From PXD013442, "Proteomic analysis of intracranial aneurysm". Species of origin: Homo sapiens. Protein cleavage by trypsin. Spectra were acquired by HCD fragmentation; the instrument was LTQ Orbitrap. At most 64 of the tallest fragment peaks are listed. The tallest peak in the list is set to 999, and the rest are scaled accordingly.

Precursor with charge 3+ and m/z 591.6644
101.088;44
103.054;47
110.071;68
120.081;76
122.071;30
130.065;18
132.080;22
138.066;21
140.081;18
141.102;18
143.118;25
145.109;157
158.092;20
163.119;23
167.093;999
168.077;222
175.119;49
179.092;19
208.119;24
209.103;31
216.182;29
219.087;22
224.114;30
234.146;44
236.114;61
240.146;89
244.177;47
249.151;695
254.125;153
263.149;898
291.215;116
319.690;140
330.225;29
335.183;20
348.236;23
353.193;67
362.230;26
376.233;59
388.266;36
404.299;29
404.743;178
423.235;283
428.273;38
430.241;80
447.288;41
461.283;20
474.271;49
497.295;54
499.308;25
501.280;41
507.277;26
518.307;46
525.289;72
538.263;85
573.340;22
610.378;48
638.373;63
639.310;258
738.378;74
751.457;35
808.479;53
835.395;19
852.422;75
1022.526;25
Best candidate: (+144.10)-VSH(+57.02)LLGINVTDFTR
Confidence: likely, 75%
Other candidates: other (unlikely, 25%)
Assigned peaks:
101.088;44 [none]
103.054;47 [none]
110.071;68 [imm(H)]
120.081;76 [imm(F)]
122.071;30 [none]
130.065;18 [none]
132.080;22 [none]
138.066;21 [none]
140.081;18 [none]
141.102;18 [none]
143.118;25 [none]
145.109;157 [whole tag]
158.092;20 [y1-NH3]
163.119;23 [none]
167.093;999 [none]
168.077;222 [none]
175.119;49 [y1]
179.092;19 [none]
208.119;24 [none]
209.103;31 [none]
216.182;29 [a1]
219.087;22 [none]
224.114;30 [none]
234.146;44 [none]
236.114;61 [none]
240.146;89 [none]
244.177;47 [b1]
249.151;695 [none]
254.125;153 [none]
263.149;898 [b3(2+)]
291.215;116 [none]
319.690;140 [b4(2+)]
330.225;29 [none]
335.183;20 [none]
348.236;23 [none]
353.193;67 [none]
362.230;26 [none]
376.233;59 [b5(2+)]
388.266;36 [none]
404.299;29 [none]
404.743;178 [b6(2+)]
423.235;283 [y3]
428.273;38 [none]
430.241;80 [none]
447.288;41 [none]
461.283;20 [b7(2+)]
474.271;49 [none]
497.295;54 [a3]
499.308;25 [none]
501.280;41 [none]
507.277;26 [b3-H2O]
518.307;46 [b8(2+)]
525.289;72 [b3]
538.263;85 [y4]
573.340;22 [none]
610.378;48 [a4]
638.373;63 [b4]
639.310;258 [y5]
738.378;74 [y6]
751.457;35 [b5]
808.479;53 [b6]
835.395;19 [y7-NH3]
852.422;75 [y7]
1022.526;25 [y9]